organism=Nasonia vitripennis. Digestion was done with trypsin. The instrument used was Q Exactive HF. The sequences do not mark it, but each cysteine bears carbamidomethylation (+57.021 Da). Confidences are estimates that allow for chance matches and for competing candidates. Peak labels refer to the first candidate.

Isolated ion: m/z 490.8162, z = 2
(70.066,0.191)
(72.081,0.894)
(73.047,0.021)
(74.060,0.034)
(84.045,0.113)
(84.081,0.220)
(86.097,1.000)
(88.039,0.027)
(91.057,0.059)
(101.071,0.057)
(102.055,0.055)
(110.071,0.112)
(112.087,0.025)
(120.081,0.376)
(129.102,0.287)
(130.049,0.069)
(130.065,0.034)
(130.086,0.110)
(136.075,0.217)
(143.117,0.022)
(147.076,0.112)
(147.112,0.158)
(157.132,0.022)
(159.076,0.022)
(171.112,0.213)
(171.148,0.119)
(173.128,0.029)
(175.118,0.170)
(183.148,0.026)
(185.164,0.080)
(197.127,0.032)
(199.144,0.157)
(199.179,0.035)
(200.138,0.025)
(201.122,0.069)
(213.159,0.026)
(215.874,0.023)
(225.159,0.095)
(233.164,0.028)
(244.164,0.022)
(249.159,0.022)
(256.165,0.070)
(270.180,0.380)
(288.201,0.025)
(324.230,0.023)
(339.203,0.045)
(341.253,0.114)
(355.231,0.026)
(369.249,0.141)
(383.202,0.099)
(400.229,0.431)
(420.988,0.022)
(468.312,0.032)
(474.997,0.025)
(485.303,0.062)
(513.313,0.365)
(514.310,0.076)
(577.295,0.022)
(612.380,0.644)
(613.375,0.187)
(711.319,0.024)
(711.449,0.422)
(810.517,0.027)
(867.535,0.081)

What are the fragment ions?
y1 +R (175.12), y4 +PGA (400.23), y5 +L (513.31), y6 +V (612.38), y7 +V (711.45), y8 +V (810.52), y9 +G (867.54), b2 +LG (171.11), b3 +V (270.18), b4 +V (369.25), b5 +V (468.31), y4-NH3 (383.20), a2 (143.12), a4 (341.25), int(VV-CO) (171.15), int(VL-CO) (185.16), int(VV) (199.14), int(VL) (213.16), int(GVV) (256.17), int(LPGA) (339.20), int(GVVV) (355.23), immonium P (70.07), immonium V (72.08), immonium L/I (86.10), immonium R-NH3 (112.09)

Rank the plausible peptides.
LGVVVLPGAR (0.99)

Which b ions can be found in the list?
b2, b3, b4 and b5.